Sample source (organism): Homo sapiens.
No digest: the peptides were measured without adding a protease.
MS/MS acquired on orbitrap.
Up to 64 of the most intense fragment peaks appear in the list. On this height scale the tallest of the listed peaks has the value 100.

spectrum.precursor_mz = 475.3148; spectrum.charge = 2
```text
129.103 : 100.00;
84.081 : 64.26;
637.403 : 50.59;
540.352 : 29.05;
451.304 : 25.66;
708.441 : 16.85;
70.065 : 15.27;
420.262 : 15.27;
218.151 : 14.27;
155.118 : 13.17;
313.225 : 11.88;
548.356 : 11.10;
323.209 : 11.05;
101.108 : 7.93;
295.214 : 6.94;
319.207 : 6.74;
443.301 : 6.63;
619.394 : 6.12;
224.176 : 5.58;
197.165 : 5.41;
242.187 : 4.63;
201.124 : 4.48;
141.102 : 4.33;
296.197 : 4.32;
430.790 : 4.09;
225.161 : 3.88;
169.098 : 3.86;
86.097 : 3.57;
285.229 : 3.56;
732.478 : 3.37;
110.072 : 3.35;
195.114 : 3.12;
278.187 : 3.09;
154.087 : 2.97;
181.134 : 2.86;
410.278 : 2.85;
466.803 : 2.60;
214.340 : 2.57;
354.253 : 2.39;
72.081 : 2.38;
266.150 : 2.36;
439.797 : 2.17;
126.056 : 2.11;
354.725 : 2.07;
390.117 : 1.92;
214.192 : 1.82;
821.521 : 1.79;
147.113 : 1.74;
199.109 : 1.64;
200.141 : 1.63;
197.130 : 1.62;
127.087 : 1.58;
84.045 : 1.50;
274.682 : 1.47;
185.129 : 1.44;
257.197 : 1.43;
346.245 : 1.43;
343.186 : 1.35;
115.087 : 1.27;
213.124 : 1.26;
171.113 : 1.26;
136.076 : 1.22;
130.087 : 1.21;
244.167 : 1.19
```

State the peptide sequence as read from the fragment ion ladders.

In neutral form, the 2+ precursor at m/z 475.3148 has a mass of 948.615 Da.

y ladder as read from the C-terminus, with water plus a proton (19.018) as the base:
y2 218.151: +199.133 = a gap (could be A + K, in either order)
y3 346.245: +128.094 = K
y4 443.301: +97.056 = P
y5 540.352: +97.051 = P
y6 637.403: +97.051 = P
y7 708.441: +71.038 = A
y8 821.521: +113.080 = L/I
How far from the last y ion to MH+? 128.10 = K

With a proton (1.007) as the starting point, the b ladder from the N-terminus reads:
b2 242.187: +241.180 = a gap (could be K + L/I, in either order)
b3 313.225: +71.038 = A
b4 410.278: +97.053 = P
b? 732.478: +322.200 = a gap of unknown composition
From the final b ion to the whole peptide (MH+ minus water): 199.13 = a gap (could be A + K, in either order)

These steps get as far as KLAPPPK{199.133}, leaving the gaps open. L is written for L/I.

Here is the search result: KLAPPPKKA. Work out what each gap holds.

199.133 Da is KA, whose residues add up to 199.132.
Total: 948.612 Da calculated, 948.615 Da from the precursor.

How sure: near certain, 99%
Explained peaks:
70.07 immonium P
84.08 immonium K-17
86.10 immonium L/I
101.11 a1
141.10 int AP-28
169.10 int AP
185.13 int LA
195.11 int PP
197.13 b4-17^2
200.14 y2-18
201.12 y2-17
214.19 a2
218.15 y2
224.18 b2-18
225.16 b2-17
242.19 b2
257.20 int KK
266.15 int APP
285.23 a3
295.21 b3-18
296.20 b3-17
313.23 b3
319.21 y6^2
323.21 int PPK
346.25 y3
354.25 int PKK
354.73 y7^2
410.28 b4
420.26 int PPPK
430.79 b8^2
443.30 y4
451.30 int PPKK
466.80 precursor-17^2
540.35 y5
548.36 int PPPKK
637.40 y6
708.44 y7
732.48 b7
821.52 y8